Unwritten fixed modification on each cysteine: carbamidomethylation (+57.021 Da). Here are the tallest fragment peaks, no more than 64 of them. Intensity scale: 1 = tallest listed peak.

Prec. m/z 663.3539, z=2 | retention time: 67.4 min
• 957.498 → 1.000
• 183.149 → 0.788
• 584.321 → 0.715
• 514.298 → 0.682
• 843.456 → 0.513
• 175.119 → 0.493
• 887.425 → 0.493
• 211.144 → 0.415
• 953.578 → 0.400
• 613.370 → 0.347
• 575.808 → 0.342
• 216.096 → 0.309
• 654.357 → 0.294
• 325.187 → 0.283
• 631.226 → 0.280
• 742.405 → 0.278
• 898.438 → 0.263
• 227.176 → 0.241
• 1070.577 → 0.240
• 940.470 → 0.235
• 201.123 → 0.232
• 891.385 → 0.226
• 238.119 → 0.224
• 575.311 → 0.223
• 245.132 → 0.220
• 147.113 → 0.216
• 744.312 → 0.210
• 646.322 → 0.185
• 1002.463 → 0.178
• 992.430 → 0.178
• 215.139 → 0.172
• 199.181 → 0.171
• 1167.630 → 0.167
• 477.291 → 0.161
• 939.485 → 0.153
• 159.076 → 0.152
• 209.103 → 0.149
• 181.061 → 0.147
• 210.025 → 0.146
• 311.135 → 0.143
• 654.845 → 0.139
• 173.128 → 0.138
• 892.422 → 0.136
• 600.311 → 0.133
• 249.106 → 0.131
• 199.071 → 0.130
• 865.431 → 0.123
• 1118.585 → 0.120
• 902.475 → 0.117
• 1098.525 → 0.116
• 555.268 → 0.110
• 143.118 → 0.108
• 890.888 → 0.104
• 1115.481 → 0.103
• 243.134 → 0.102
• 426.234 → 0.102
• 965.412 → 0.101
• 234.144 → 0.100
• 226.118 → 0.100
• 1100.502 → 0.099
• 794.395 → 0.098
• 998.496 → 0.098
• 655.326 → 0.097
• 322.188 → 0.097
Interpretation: GTPLNTEVPLER (high, 99%)
Elemental formula: C57H96N16O20
Intensity explained: 55%
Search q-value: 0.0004
Source protein: Pyruvate carboxylase (Pc, A0A8C2LM04)
Position in protein: 820-831
Taxon: Cricetulus griseus
Order not shown by the fragments: G1-T2, P9-E11
Peak assignments:
  175.12 y1
  514.30 y4
  613.37 y5
  742.41 y6
  843.46 y7
  957.50 y8
  1070.58 y9
  1167.63 y10
  584.32 y10(2+)
  159.08 b2
  939.49 y8-18
  940.47 y8-17
  575.31 y10-18(2+)
  575.81 y10-17(2+)
  238.12 b3-18
  794.40 b8-18
  654.85 prec-17(2+)
  183.15 internal PL-28
  211.14 internal PL
  215.14 internal LE-28
  216.10 internal NT
  243.13 internal LE
  325.19 internal PLN
  426.23 internal TPLN

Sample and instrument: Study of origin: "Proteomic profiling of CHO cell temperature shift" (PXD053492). This sample is of Cricetulus griseus origin. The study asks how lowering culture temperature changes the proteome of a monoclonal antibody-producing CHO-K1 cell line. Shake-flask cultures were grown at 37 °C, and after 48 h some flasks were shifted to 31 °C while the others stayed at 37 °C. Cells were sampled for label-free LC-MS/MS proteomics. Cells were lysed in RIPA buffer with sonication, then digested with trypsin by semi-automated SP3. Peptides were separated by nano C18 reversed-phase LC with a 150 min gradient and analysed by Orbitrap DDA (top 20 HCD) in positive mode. Recorded for this sample: strain: CHO-K1 (monoclonal antibody producing); material: cells; medium: SFM-II; treatment: 37 °C (no shift). Cleavage enzyme: trypsin. Spectra were recorded on Orbitrap Eclipse using HCD fragmentation.